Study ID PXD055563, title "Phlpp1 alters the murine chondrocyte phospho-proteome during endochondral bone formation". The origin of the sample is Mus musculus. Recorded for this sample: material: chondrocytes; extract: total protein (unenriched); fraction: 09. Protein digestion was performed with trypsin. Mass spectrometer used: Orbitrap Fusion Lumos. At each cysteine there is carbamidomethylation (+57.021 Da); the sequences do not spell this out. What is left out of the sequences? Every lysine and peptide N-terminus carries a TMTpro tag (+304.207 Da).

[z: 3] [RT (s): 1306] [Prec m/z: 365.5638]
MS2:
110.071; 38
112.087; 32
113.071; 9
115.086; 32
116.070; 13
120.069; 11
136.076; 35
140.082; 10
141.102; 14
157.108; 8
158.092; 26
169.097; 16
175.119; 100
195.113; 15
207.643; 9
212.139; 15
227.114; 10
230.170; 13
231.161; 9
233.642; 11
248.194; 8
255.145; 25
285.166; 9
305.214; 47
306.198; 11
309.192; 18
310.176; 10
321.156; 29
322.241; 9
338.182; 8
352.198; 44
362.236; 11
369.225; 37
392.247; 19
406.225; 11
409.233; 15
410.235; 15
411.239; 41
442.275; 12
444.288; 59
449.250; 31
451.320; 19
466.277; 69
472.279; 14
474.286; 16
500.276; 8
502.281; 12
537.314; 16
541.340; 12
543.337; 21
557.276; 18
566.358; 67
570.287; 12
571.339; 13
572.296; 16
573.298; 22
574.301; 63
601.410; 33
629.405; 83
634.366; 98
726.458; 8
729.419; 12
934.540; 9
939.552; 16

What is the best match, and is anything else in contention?
RPAPPPR
Estimated confidence: very high, 99%

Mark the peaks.
y1 175.119
y3 369.225
y4 466.277
y4^2 233.642
y5 537.314
y6 634.366
b1^2 231.161
b3 629.405
b4 726.458
y1-H2O 157.108
y1-NH3 158.092
y2-NH3 255.145
y3-NH3 352.198
y4-NH3 449.250
b2-NH3 541.340
b3-H2O^2 306.198
a3 601.410
imm. R-NH3 112.087
intact tag 305.214

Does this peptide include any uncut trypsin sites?
Missed sites: 0.

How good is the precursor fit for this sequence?
Theory gives m/z 365.5633; the error is then +1.3 ppm.

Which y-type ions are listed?
y1, y3, y4, y5 and y6.

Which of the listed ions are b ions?
b1, b3 and b4.